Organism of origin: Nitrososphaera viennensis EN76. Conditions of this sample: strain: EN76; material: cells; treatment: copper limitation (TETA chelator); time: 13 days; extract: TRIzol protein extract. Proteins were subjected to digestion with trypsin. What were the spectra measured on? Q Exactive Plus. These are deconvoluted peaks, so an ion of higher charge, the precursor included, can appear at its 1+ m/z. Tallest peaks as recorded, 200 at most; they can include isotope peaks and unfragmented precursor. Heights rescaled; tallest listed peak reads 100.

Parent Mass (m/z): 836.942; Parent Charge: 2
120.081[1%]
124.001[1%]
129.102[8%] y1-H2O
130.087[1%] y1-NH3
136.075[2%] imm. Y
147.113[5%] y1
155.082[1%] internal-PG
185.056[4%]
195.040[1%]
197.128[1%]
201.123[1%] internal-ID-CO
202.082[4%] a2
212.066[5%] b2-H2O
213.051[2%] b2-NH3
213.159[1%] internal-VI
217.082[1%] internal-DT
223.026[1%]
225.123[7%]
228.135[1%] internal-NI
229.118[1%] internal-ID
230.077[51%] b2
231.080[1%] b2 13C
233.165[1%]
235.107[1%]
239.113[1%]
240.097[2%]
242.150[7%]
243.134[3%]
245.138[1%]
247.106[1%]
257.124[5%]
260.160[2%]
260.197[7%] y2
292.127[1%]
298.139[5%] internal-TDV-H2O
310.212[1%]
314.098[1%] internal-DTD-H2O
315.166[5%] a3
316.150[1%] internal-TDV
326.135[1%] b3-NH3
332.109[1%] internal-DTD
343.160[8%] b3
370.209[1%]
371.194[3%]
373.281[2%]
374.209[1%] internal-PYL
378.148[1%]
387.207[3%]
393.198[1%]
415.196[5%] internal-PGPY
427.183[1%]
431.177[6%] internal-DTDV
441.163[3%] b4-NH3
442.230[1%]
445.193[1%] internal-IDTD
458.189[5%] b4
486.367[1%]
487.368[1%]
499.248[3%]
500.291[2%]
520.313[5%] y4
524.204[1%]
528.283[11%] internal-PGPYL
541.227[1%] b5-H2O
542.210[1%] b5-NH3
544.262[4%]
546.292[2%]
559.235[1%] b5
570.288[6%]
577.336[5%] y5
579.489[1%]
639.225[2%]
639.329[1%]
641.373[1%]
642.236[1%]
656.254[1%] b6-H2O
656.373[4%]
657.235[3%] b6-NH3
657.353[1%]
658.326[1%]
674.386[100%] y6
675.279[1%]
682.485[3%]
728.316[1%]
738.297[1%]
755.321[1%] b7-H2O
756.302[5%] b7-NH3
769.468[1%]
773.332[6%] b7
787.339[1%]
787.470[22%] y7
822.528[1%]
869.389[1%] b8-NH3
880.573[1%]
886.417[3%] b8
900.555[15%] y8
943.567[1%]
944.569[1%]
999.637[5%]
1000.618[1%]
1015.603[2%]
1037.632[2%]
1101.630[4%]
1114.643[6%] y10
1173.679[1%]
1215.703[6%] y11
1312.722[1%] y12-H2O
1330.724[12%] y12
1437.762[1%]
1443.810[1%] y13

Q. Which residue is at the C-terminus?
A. K, lysine.

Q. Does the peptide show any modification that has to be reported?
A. None to report.

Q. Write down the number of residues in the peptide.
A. 15 amino acid residues.

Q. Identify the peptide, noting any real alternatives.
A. DNIDTDVIIPGPYLK (confidence 99%)

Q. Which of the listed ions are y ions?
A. y1, y2, y4, y5, y6, y7, y8, y10, y11, y12 and y13.

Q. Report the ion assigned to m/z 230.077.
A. m/z 230.077, ion b2, the first 2 residues (DN), charge 1+.